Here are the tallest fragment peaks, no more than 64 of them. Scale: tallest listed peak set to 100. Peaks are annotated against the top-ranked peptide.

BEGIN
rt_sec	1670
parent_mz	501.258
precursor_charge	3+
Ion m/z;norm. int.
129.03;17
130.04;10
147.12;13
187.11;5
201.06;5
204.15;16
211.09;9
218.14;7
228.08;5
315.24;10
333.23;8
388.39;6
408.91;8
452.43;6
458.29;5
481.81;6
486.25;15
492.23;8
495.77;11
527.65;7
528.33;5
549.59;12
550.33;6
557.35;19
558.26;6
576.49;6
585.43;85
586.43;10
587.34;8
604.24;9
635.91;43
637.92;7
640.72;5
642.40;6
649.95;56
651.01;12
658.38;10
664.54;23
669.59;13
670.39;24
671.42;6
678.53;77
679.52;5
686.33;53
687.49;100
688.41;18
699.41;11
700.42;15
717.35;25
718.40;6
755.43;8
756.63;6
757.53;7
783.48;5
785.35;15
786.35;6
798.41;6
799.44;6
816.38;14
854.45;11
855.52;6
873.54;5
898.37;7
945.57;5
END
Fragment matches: 147.12 = y1, 204.15 = y2, 333.23 = y3, 604.24 = y5, 717.35 = y6, 816.38 = y7, 408.91 = y7^2, 945.57 = y8, 637.92 = y11^2, 228.08 = b2, 486.25 = b4, 557.35 = b5, 686.33 = b6, 785.35 = b7, 898.37 = b8, 585.43 = b10^2, 649.95 = b11^2, 678.53 = b12^2, 129.03 = y1-H2O, 187.11 = y2-NH3, 699.41 = y6-H2O, 700.42 = y6-NH3, 799.44 = y7-NH3, 211.09 = b2-NH3, 458.29 = a4, 558.26 = b5 M+1, 718.40 = y6 M+1, 786.35 = b7 M+1
Rank 1: AREEAEVLRDEGK, confident
Matched intensity: 54%; Taxon: Arabidopsis thaliana; Precursor neutral mass: 1500.752 Da

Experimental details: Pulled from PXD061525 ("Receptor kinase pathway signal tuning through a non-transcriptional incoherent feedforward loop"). Species: Arabidopsis thaliana. The study asks how CLE45 peptide signalling through the receptor kinase BAM3 regulates its downstream effector MAKR5 in Arabidopsis vascular development. MAKR5-GFP was immunoprecipitated from wild-type or bam3-2 backgrounds after mock or CLE45 treatment in three experiments (roots, seedlings, VISUAL-assay cotyledons). Interactors and MAKR5 phosphorylation were analysed by LC-MS/MS. The sample: treatment: CLE45 peptide; material: roots; dose: 20 nM; time: 3 h treatment; extract: anti-GFP immunoprecipitate, gel lane 15-250 kDa. The digest was prepared with trypsin. Run on Orbitrap Fusion. The fragment scans are low resolution (about ±0.5 m/z).